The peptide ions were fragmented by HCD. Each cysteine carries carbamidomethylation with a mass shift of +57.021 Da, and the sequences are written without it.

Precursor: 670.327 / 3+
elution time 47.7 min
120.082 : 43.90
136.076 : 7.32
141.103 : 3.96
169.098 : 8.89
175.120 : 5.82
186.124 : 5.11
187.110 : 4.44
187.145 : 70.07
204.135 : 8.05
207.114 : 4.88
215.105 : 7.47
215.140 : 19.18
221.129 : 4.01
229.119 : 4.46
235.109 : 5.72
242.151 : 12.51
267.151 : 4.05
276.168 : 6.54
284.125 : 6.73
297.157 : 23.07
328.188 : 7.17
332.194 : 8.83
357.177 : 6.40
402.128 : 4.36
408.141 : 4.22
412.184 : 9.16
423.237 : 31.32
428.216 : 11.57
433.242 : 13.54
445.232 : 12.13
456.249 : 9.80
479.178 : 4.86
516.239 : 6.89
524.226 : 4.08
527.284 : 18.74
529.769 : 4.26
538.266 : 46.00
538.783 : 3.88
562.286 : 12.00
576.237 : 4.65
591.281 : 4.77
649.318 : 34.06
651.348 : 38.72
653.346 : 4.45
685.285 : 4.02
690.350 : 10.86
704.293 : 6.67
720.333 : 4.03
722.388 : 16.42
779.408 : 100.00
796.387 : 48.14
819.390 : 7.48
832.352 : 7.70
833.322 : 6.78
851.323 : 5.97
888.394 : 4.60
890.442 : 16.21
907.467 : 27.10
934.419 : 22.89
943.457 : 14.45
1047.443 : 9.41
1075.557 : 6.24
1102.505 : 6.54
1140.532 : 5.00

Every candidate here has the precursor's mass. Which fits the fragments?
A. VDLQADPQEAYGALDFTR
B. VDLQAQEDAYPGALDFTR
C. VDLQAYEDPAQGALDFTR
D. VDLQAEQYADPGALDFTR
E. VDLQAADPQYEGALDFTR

Candidate C, VDLQAYEDPAQGALDFTR. Series b and y, matched ions: 11 for A, 11 for B, 17 for C, 11 for D and 11 for E.

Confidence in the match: confident
Matched peaks: imm F (120.08) | imm Y (136.08) | PA-CO internal (141.10) | PA internal (169.10) | y1 (175.12) | a2 (187.11) | AY-CO internal (207.11) | b2 (215.11) | DL internal (229.12) | AY internal (235.11) | LQ internal (242.15) | y2 (276.17) | DPA internal (284.13) | PAQ internal (297.16) | b3 (328.19) | DLQ internal (357.18) | YED internal (408.14) | DPAQ internal (412.18) | y3 (423.24) | DLQA internal (428.22) | y8-H2O(2+) (445.23) | b4 (456.25) | AYED internal (479.18) | b5 (527.28) | y10-NH3(2+) (529.77) | y4 (538.27) | y5 (651.35) | b6 (690.35) | y6 (722.39) | y7 (779.41) | b7 (819.39) | y8-NH3 (890.44) | y8 (907.47) | b8 (934.42) | y10 (1075.56) | b10 (1102.51)